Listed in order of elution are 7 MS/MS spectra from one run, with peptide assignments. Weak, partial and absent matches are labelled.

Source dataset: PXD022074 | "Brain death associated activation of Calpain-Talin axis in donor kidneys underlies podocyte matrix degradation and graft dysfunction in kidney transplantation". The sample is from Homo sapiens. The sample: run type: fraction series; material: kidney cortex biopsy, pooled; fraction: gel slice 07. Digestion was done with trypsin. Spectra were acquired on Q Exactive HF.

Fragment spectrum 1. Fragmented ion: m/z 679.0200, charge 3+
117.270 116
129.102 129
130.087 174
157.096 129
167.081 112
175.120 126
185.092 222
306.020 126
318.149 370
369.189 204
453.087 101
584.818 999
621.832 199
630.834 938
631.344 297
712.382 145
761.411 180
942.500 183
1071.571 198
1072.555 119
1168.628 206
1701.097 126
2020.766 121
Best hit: SPEPSLPSAPPNVSEEKLR selected as M+1 [highly likely]
Calculated mass: 2033.0429 Da
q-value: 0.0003
From protein: Solute carrier organic anion transporter family member 4C1 (SLCO4C1, Q6ZQN7)
Matched peaks: 157.096 = a2, 167.081 = b2-H2O, 175.120 = y1, 185.092 = b2, 584.818 = y10(2+), 712.382 = y13(2+), 761.411 = y6, 1071.571 = y9, 1168.628 = y10

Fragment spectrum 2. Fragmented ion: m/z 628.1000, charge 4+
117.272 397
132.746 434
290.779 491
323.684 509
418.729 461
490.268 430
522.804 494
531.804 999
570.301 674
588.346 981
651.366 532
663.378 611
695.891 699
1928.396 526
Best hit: VHVDRLQTLISGAVVEQLDFLR selected as M+1 [about even]; or VHVDRLQTLISGAVVEQ[Deamidated]LDFLR [less likely]
Matched peaks (top candidate): 323.684 = y5-NH3(2+), 522.804 = b9-H2O(2+), 531.804 = b9(2+), 588.346 = b10(2+), 651.366 = b12-H2O(2+), 663.378 = y5, 695.891 = b13(2+)

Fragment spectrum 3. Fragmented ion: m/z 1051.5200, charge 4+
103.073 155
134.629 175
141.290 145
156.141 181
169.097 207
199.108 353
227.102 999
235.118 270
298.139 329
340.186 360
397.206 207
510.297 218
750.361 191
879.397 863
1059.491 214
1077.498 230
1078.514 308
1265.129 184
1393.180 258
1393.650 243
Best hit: HPAELAMEPTPELPAEVLM[Oxidation]VEVENVVHEDFQVTEEVK selected as M+2 [about even]; or HPAELAMEPTPELP[Oxidation]AEVLMVEVENVVHEDFQVTEEVK selected as M+2 [less likely]
Matched peaks (top candidate): 235.118 = b2, 298.139 = internal-PAE, 340.186 = internal-PEL, 397.206 = internal-PAEV, 750.361 = b7, 879.397 = b8, 1059.491 = b10-H2O, 1077.498 = b10, 1265.129 = b23(2+), 1393.180 = y24(2+)

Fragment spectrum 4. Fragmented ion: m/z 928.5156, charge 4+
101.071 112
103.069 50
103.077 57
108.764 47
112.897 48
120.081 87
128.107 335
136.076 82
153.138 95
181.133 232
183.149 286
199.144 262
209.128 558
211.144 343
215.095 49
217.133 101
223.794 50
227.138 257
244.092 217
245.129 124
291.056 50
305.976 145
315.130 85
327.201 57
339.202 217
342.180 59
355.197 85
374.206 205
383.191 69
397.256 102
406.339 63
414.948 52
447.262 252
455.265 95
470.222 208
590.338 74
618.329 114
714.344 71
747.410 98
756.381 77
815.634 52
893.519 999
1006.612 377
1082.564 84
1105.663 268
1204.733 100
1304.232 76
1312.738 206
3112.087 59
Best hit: [Acetyl]-LAQDPFPLYPGEVLEKDITPLQVVLPNTALHLK [less likely]
Matched peaks: 101.071 = imm(Q), 120.081 = imm(F), 128.107 = a1, 136.076 = imm(Y), 183.149 = internal-PL-CO, 199.144 = a2, 209.128 = b2-H2O, 211.144 = internal-PL, 217.133 = internal-PF-CO, 227.138 = b2, 244.092 = internal-QD, 245.129 = internal-PF, 315.130 = internal-AQD, 327.201 = a3, 339.202 = internal-PLQ, 342.180 = internal-PFP, 355.197 = b3, 374.206 = internal-PLY, 383.191 = internal-PGEV, 397.256 = y3, 447.262 = y8(2+), 455.265 = internal-PFPL, 470.222 = b4, 618.329 = internal-PFPLY, 714.344 = b6, 893.519 = y8, 1006.612 = y9, 1105.663 = y10, 1204.733 = y11, 1304.232 = y24-NH3(2+), 1312.738 = y24(2+)

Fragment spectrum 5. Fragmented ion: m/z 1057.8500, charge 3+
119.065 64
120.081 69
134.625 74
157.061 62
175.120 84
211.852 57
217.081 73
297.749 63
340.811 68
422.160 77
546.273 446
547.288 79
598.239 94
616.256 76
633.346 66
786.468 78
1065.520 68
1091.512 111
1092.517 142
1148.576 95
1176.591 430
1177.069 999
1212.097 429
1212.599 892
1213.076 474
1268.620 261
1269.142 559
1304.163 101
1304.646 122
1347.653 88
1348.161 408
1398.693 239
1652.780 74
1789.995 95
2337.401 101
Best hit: SSEATSALAGLLEEEVLSTTDRFTDN[Deamidated]AWR selected as M+1 [about even]; or SSEATSALAGLLEEEVLSTTDRFTDNAWR selected as M+2 [less likely]
From protein: WD repeat-containing protein 35 (WDR35, Q9P2L0)
Matched peaks (top candidate): 120.081 = imm(F), 157.061 = b2-H2O, 175.120 = y1, 217.081 = internal-SE, 616.256 = b7-H2O, 1148.576 = y19(2+), 1177.069 = y20(2+), 1212.599 = y21(2+), 1269.142 = y22(2+), 1304.646 = y23(2+), 1348.161 = y24(2+), 1398.693 = y25(2+)

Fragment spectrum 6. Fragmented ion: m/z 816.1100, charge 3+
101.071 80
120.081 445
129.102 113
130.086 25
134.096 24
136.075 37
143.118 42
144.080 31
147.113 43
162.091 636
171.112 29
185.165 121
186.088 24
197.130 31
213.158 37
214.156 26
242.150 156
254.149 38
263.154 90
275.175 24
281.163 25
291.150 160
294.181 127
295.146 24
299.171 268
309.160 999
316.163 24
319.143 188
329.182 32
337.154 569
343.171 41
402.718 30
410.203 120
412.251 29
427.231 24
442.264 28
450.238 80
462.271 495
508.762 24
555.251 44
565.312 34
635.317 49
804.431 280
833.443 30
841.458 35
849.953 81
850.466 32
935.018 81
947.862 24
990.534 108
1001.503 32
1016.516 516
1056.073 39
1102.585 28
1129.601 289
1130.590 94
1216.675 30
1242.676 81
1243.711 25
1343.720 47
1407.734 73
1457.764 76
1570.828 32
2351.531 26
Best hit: [Acetyl]-FFLQGIQLNTILPDARDPAFK [highly likely]
Calculated mass: 2445.3056 Da
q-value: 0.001
From protein: Lysosome-associated membrane glycoprotein 1 (LAMP1, P11279)
Matched peaks: 101.071 = imm(Q), 120.081 = imm(F), 129.102 = y1-H2O, 130.086 = y1-NH3, 143.118 = internal-GI-CO, 147.113 = y1, 162.091 = a1, 171.112 = internal-GI, 186.088 = internal-QG, 214.156 = internal-LQ-CO, 242.150 = internal-LQ, 294.181 = y2, 299.171 = internal-LQG, 309.160 = a2, 316.163 = internal-PAF, 319.143 = b2-H2O, 329.182 = internal-LNT, 337.154 = b2, 343.171 = internal-DAR, 402.718 = y7(2+), 427.231 = internal-QGIQ, 442.264 = internal-LNTI, 450.238 = b3, 462.271 = y4, 508.762 = y9(2+), 555.251 = internal-PDARD, 565.312 = y10(2+), 635.317 = b5, 804.431 = y7, 841.458 = y15-NH3(2+), 849.953 = y15(2+), 935.018 = y17(2+), 990.534 = y18-NH3(2+), 1016.516 = y9, 1129.601 = y10, 1242.676 = y11, 1343.720 = y12, 1457.764 = y13, 1570.828 = y14

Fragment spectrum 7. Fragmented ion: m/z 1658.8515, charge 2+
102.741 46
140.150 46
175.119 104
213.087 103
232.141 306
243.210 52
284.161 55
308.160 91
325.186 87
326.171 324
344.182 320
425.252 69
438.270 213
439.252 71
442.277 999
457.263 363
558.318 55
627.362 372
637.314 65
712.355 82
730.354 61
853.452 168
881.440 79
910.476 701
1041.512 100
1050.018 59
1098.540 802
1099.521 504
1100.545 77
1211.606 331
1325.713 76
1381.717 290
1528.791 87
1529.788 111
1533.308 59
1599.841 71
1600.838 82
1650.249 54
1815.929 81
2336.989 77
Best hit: [Acetyl]-STLITDGSTPINLFNTAFGLLGMGPEGQPLGR [highly likely]
Calculated mass: 3315.6809 Da
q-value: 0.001
From protein: Major vault protein (MVP, Q14764)
Matched peaks: 175.119 = y1, 213.087 = b2-H2O, 232.141 = y2, 325.186 = internal-PIN, 326.171 = b3-H2O, 344.182 = b3, 425.252 = y4-NH3, 438.270 = internal-PINL, 439.252 = b4-H2O, 442.277 = y4, 457.263 = b4, 558.318 = b5, 627.362 = y6, 712.355 = b7-H2O, 730.354 = b7, 853.452 = y8, 910.476 = y9, 1041.512 = y10, 1098.540 = y11, 1211.606 = y12, 1381.717 = y14, 1528.791 = y15, 1529.788 = y15 isotope, 1599.841 = y16, 1600.838 = y16 isotope